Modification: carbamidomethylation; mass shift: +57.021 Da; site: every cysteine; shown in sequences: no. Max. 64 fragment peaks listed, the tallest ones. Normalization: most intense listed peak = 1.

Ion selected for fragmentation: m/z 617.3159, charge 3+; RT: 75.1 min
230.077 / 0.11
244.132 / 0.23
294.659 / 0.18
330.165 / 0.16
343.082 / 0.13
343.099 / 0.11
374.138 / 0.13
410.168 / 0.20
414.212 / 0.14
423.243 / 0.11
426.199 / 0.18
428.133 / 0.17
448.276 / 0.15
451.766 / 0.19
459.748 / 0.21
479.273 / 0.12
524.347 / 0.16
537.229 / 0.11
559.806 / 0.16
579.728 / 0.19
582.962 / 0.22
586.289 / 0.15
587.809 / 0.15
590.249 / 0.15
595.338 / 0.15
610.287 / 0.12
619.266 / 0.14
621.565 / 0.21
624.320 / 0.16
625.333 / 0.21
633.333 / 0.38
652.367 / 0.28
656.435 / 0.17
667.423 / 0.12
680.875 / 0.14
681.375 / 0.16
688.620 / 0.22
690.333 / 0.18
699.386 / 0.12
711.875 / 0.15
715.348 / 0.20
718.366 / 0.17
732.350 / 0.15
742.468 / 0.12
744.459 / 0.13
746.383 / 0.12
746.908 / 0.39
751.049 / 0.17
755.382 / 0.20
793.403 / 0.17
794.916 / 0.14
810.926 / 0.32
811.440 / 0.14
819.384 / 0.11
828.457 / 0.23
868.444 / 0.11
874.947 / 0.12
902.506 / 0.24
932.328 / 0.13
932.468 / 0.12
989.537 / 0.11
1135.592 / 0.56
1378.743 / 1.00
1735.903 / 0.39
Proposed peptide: NDEILEFSHIGFTSLK (confidence 99%)
Mods: none; Chemical formula: C84H128N20O27; Monoisotopic mass: 1848.9258 Da; Mass error: +0.0 ppm; Matched intensity: 33%; From protein: Kelch repeat-containing protein (Fjoh_1953, A5FII9); Order not shown by the fragments: E3-I4, E6-F7, H9-I10, T13-K16
Marked peaks:
* 1378.743 = y12
* 1735.903 = y15
* 633.333 = y11++
* 810.926 = y14++
* 652.367 = y6
* 902.506 = y8
* 451.766 = y8++
* 681.375 = y12-H2O++ isotope
* 624.320 = y11-H2O++
* 559.806 = y10-H2O++
* 448.276 = y4
* 595.338 = y5
* 680.875 = y12-H2O++
* 230.077 = b2
* 868.444 = y15++
* 989.537 = y9

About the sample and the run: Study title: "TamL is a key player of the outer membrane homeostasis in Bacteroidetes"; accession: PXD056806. The sample under study is from Flavobacterium johnsoniae. The sample: medium: CYE medium. Cleaved with trypsin. Measurements were performed with timsTOF Pro as the instrument.